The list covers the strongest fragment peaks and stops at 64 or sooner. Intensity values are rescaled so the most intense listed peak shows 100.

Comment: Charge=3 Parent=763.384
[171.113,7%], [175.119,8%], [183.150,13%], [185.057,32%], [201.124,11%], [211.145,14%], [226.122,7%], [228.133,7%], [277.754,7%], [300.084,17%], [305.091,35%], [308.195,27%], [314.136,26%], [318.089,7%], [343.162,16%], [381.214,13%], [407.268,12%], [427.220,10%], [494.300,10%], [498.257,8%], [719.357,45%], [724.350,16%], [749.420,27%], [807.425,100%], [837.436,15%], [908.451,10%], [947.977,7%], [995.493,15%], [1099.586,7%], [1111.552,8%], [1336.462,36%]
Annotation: 381.214 is y3, 494.300 is y4, 807.425 is y7, 995.493 is y9, 498.257 is y9^2+, 318.089 is b3, 724.350 is b7, 837.436 is b8, 185.057 is b2-H2O, 300.084 is b3-H2O, 171.113 is int. LG, 183.150 is int. PL-CO, 211.145 is int. PL, 228.133 is int. LN, 308.195 is int. PPL, 314.136 is int. PTD, 343.162 is int. DLN, 407.268 is int. PPLV, 427.220 is int. PTDL
Match: DSDPPLVLGGDLNSTPTDLAYK
Match confidence: 90%
Chemical formula: C100H158N24O37 | Matched intensity: 64% | Bond coverage: 7 of 21 | From protein: Endonuclease/exonuclease/phosphatase domain-containing protein (SMACR_02546, A0A8S8ZST3) | Protein positions: 185-206 | Taxon: Sordaria macrospora | Observed mass: 2287.130 Da | Residues the ladder does not order: D1-D3, P4-V7, G9-N13, S14-T15, P16-D18, A20-K22

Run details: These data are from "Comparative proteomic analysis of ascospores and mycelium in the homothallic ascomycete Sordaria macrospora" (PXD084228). The sample is from Sordaria macrospora. Mycelium (liquid SWG, 4 days) or ascospores (solid SWG, 9-12 days) ground in liquid nitrogen, lysed; 12% SDS-PAGE lanes cut into 6 slices, in-gel digestion, C18 STAGE tips; nanoLC C18 on Q Exactive HF, data-dependent top-10 HCD. Cleaved with trypsin. Acquisition details: instrument Q Exactive HF, fragmentation HCD.